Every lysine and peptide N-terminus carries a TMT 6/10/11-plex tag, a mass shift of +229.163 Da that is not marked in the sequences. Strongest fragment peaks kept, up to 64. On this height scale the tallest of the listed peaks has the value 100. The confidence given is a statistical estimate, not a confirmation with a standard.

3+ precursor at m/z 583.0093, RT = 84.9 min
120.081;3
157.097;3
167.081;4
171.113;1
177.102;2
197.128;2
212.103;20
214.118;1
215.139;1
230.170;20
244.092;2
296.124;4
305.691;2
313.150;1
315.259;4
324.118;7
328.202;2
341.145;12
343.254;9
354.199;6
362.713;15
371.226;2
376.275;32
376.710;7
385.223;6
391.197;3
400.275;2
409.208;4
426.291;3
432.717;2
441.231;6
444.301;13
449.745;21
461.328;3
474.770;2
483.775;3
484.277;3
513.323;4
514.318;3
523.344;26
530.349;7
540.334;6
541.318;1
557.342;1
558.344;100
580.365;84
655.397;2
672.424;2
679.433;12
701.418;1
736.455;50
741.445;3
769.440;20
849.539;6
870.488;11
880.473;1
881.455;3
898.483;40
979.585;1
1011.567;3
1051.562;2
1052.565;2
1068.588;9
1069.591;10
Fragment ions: y1 (376.275) | y2 (523.344) | y3 (580.365) | y4 (679.433) | y5 (736.455) | y6 (849.539) | b1 (343.254) | b2 (444.301) | b3 (558.344) | b4 (655.397) | b5 (769.440) | b6 (898.483) | b7 (1011.567) | b8 (1068.588) | b2-H2O (426.291) | b3-H2O (540.334) | b3-NH3 (541.318) | b6-H2O (880.473) | b6-NH3 (881.455) | b8-NH3 (1051.562) | a1 (315.259) | a3 (530.349) | a5 (741.445) | a6 (870.488) | int GV (157.097) | int IG (171.113) | int NP (212.103) | int GVG (214.118) | int NE (244.092) | int TNP (313.150) | int PNE (341.145) | immonium F (120.081) | whole tag (230.170) | b8-NH3+i (1052.565) | b8+i (1069.591)
Candidates:
  LTNPNEIGVGFK, probability 99%
PTMs: only the fixed ones | Monoisotopic mass: 1746.0082 Da | Mass error: -1.2 ppm | Share of listed intensity explained: 82% | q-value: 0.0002 | Neutral mass: 1746.006 Da | Order not shown by the fragments: none

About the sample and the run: Sample: Drosophila melanogaster. Thoraces (50 per sample) homogenised in 8 M urea, LysC/trypsin digestion, TMT 10-plex labelling, pooled, basic pH reverse-phase fractionation, acidic pH C18 nanoLC-MS/MS on Orbitrap Fusion, data-dependent HCD. The sample: run type: fraction series; strain: w1118; material: thorax (skeletal muscle), male; mixed conditions: age 1 week and 8 weeks; fraction: 1. Enzymatic digestion was performed using trypsin. These are HCD spectra acquired on Orbitrap Fusion.